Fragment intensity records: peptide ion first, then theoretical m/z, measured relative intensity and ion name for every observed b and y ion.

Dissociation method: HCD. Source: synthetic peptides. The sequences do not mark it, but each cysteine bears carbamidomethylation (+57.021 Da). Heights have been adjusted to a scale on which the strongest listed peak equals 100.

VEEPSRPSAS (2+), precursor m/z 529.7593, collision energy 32
[106.05, 5] "y1",
[177.09, 2] "y2",
[229.12, 52] "b2",
[351.18, 14] "y7++",
[358.16, 6] "b3",
[361.17, 6] "y4",
[517.27, 2] "y5",
[604.30, 7] "y6",
[701.36, 100] "y7",
[830.40, 59] "y8",
[959.44, 17] "y9"

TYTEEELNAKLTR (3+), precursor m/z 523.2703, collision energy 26
[265.12, 14] "b2",
[276.17, 1] "y2",
[366.17, 1] "b3",
[389.25, 2] "y3",
[408.26, 3] "y7++",
[472.78, 3] "y8++",
[517.35, 2] "y4",
[537.30, 13] "y9++",
[588.38, 2] "y5",
[601.82, 15] "y10++",
[652.35, 100] "y11++",
[702.43, 5] "y6",
[733.88, 5] "y12++",
[815.51, 3] "y7",
[944.55, 2] "y8",
[1073.59, 2] "y9"

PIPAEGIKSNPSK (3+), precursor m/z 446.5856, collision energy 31
[147.11, 7] "y1",
[211.14, 13] "b2",
[234.14, 3] "y2",
[331.20, 7] "y3",
[415.74, 2] "y8++",
[445.24, 2] "y4",
[480.26, 7] "y9++",
[515.78, 11] "y10++",
[532.27, 7] "y5",
[564.31, 100] "y11++",
[565.30, 11] "b6",
[596.32, 1] "b12++",
[620.85, 4] "y12++",
[660.37, 9] "y6",
[773.45, 2] "y7",
[830.47, 9] "y8",
[959.52, 10] "y9",
[1030.55, 7] "y10"

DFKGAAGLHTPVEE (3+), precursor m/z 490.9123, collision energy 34
[148.06, 100] "y1",
[263.10, 5] "b2",
[277.10, 5] "y2",
[391.20, 2] "b3",
[448.22, 3] "b4",
[449.23, 21] "b9++",
[499.76, 25] "b10++",
[519.26, 5] "b5",
[548.28, 7] "b11++",
[590.29, 5] "b6",
[597.82, 11] "b12++",
[647.31, 1] "b7",
[662.34, 3] "b13++",
[760.40, 5] "b8",
[897.46, 3] "b9",
[998.51, 5] "b10"

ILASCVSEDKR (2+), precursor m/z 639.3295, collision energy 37
[175.12, 36] "y1",
[227.18, 58] "b2",
[298.21, 8] "b3",
[303.21, 100] "y2",
[385.24, 1] "b4",
[418.24, 8] "y3",
[447.21, 9] "y7++",
[490.73, 15] "y8++",
[526.25, 12] "y9++",
[547.28, 6] "y4",
[582.79, 6] "y10++",
[634.32, 45] "y5",
[733.38, 28] "y6",
[893.41, 24] "y7",
[980.45, 44] "y8",
[1051.48, 73] "y9",
[1164.57, 10] "y10"

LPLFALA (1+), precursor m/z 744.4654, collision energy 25
[203.14, 3] "y2",
[211.14, 12] "b2",
[324.23, 14] "b3",
[421.24, 10] "y4",
[471.30, 29] "b4",
[534.33, 2] "y5",
[542.33, 100] "b5",
[631.38, 20] "y6",
[655.42, 94] "b6"

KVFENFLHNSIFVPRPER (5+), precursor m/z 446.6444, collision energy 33
[175.12, 25] "y1",
[228.17, 4] "b2",
[327.69, 62] "y5++",
[375.24, 6] "b3",
[377.22, 21] "y6++",
[383.20, 1] "b6++",
[401.21, 10] "y3",
[450.76, 100] "y7++",
[488.94, 5] "y12+++",
[504.28, 4] "b4",
[507.30, 5] "y8++",
[508.27, 4] "b8++",
[537.96, 2] "y13+++",
[550.81, 6] "y9++",
[565.29, 6] "b9++",
[607.84, 21] "y10++",
[608.81, 11] "b10++",
[610.33, 2] "b15+++",
[618.32, 3] "b5",
[654.37, 3] "y5",
[676.37, 6] "y11++",
[878.48, 1] "b7"

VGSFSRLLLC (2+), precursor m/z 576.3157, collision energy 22
[157.10, 8] "b2",
[179.05, 100] "y1",
[244.13, 10] "b3",
[292.13, 67] "y2",
[405.22, 6] "y3",
[430.75, 6] "b8++",
[487.30, 12] "b9++",
[498.27, 12] "y8++",
[634.33, 6] "b6",
[674.40, 4] "y5",
[747.41, 10] "b7",
[761.43, 21] "y6",
[860.50, 81] "b8",
[908.50, 8] "y7",
[973.58, 96] "b9",
[995.53, 17] "y8",
[1052.56, 19] "y9"

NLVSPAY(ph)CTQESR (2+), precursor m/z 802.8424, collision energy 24
[228.13, 43] "b2",
[262.15, 3] "y2",
[327.20, 55] "b3",
[391.19, 3] "y3",
[414.23, 26] "b4",
[596.23, 65] "y9++",
[620.30, 2] "y5",
[639.74, 60] "y10++",
[689.28, 26] "y11++",
[745.82, 3] "y12++",
[780.33, 6] "y6",
[1023.36, 6] "y7",
[1094.40, 5] "y8",
[1191.45, 79] "y9",
[1278.48, 100] "y10",
[1343.53, 1] "b11",
[1377.55, 14] "y11"

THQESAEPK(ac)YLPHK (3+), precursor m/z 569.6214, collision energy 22
[147.11, 2] "y1",
[239.11, 13] "b2",
[327.65, 1] "b6++",
[367.17, 3] "b3",
[381.22, 9] "y3",
[392.17, 6] "b7++",
[462.77, 100] "y7++",
[494.31, 4] "y4",
[496.22, 2] "b4",
[525.75, 5] "b9++",
[527.29, 2] "y8++",
[583.25, 3] "b5",
[606.32, 2] "y10++",
[607.28, 6] "b10++",
[654.28, 10] "b6",
[657.37, 11] "y5",
[663.82, 4] "b11++",
[670.85, 5] "y11++",
[734.88, 20] "y12++",
[780.88, 6] "b13++",
[783.33, 41] "b7",
[827.48, 2] "y6",
[924.53, 21] "y7",
[1050.49, 2] "b9"

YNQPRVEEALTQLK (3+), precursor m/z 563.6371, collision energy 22
[147.11, 1] "y1",
[278.11, 25] "b2",
[301.70, 1] "y5++",
[406.17, 12] "b3",
[444.22, 3] "b7++",
[489.30, 12] "y4",
[508.74, 4] "b8++",
[544.26, 6] "b9++",
[600.80, 3] "b10++",
[602.39, 7] "y5",
[642.37, 100] "y11++",
[673.42, 6] "y6",
[706.40, 71] "y12++",
[763.42, 30] "y13++",
[802.47, 6] "y7"